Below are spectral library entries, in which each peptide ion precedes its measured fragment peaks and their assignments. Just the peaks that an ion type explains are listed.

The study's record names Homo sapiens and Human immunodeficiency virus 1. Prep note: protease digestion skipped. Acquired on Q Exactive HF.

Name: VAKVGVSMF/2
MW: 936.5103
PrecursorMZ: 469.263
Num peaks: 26
72.0808 70 imm. V
84.0809 15 imm. K-NH3
104.0530 44 imm. M
120.0808 86 imm. F
143.1178 19 a2+
166.0862 100 y1+
171.1126 15 b2+
191.0847 10 internal SM-CO
200.1392 3 internal AK
219.0797 9 internal SM
244.1291 2 internal GVS
256.1654 3 internal VGV
282.1810 4 b3-NH3+
297.1265 12 y2+
299.2073 4 b3+
384.1583 2 y3+
384.2607 4 internal KVGV
398.2759 6 b4+
455.2974 4 b5+
554.3647 6 b6+
613.4022 3 a7+
623.3872 12 b7-H2O+
641.3976 14 b7+
767.4105 11 y7+
772.4359 4 b8+
838.4478 5 y8+
ID confidence: 0.99

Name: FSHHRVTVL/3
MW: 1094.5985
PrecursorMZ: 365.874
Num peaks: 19
86.0966 100 imm. L/I
110.0713 21 imm. H
120.0808 42 imm. F
132.1021 51 y1+
207.1128 26 a2+
235.1076 5 b2+
354.1562 5 b3-H2O+
372.1670 4 b3+
665.3274 17 b5+
724.4466 3 y6+
736.4022 12 a6+
764.3953 19 b6+
837.4490 11 a7+
847.4327 79 b7-H2O+
865.4430 56 b7+
936.5161 28 a8+
946.5010 12 b8-H2O+
948.5385 4 y8+
964.5099 10 b8+
ID confidence: 0.99

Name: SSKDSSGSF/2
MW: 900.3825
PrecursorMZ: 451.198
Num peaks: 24
84.0809 17 imm. K-NH3
120.0811 87 imm. F
145.0607 3 internal SG
147.0764 12 a2+
166.0864 100 y1+
175.0716 8 b2+
216.1347 2 internal SK
235.1079 5 y2-H2O+
244.1293 1 internal KD
253.1185 20 y2+
292.1295 5 y3-H2O+
331.1613 1 internal SKD
400.1830 2 b4-H2O+
418.1937 5 b4+
487.2149 1 b5-H2O+
505.2257 2 b5+
574.2455 1 b6-H2O+
592.2584 1 b6+
631.2676 2 b7-H2O+
649.2791 5 b7+
709.3168 2 y7-H2O+
718.3010 3 b8-H2O+
727.3259 3 y7+
736.3111 2 b8+
ID confidence: 0.99